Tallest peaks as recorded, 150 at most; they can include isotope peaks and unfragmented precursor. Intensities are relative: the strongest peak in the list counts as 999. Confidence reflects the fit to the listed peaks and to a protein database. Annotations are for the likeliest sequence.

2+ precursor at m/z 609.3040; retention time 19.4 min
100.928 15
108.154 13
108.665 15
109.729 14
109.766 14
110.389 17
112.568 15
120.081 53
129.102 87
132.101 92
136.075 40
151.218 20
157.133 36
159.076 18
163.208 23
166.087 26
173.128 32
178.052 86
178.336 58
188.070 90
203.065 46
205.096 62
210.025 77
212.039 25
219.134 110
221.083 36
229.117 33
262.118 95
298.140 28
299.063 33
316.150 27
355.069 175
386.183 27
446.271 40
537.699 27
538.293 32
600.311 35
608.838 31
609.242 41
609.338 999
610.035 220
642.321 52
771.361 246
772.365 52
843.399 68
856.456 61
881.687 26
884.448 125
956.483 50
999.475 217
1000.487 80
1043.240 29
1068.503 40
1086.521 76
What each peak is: y1 +L (132.101), y2 +S (219.134), b6 (642.321), b7 +E (771.361), b7 2+ (386.183), b8 +L (884.448), b9 +D (999.475), b10 +S (1086.521), y3-H2O (316.150), b10-H2O (1068.503), a2 (157.133), a8 (856.456), int DS (203.065), int LD (229.117), b7 13C (772.365), b9 13C (1000.487)
Assignment: AIRGDEELDSL (99%)
PTMs: none; Elemental formula: C50H84N14O21; Calculated mass: 1216.5935 Da; Mass error: -0.1 ppm; Cleavages seen: 5 of 10; Order taken from the database: A1-E6

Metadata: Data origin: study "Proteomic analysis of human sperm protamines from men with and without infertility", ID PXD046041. The sample was sourced from Homo sapiens. Conditions of this sample: material: sperm; extract: acid-extracted protamines, gel bands of protamine 1 and 2. Cleaved with chymotrypsin. Source instrument: Orbitrap Fusion Lumos.